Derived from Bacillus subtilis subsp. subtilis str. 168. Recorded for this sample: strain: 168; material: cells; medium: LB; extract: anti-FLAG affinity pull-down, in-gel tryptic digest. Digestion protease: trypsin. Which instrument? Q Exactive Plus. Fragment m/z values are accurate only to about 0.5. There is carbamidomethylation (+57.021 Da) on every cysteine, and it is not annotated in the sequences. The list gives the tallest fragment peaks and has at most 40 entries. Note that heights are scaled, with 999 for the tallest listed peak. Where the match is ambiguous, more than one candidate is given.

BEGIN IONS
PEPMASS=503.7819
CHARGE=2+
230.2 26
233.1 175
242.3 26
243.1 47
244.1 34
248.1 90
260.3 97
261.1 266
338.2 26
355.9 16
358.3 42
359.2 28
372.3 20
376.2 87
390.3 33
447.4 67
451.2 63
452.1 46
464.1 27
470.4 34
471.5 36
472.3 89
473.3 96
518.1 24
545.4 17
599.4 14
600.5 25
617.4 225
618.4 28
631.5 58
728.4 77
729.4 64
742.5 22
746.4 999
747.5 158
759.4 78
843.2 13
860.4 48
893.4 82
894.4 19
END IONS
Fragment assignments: 248.1 is y2; 376.2 is y3; 617.4 is y5; 746.4 is y6; 893.4 is y7; 447.4 is y7++; 261.1 is b2; 390.3 is b3; 518.1 is b4; 631.5 is b5; 759.4 is b6; 860.4 is b7; 230.2 is y2-H2O; 472.3 is y4-NH3; 599.4 is y5-H2O; 728.4 is y6-H2O; 243.1 is b2-H2O; 372.3 is b3-H2O; 742.5 is b6-NH3; 233.1 is a2; 618.4 is y5 isotope; 747.5 is y6 isotope; 894.4 is y7 isotope
Peptide: LFEQLQTK (confidence 0.99)
Modified residues: none
Monoisotopic mass: 1005.5495 Da
Explained intensity: 80%
Protein's organism: Bacillus subtilis
Neutral mass: 1005.549 Da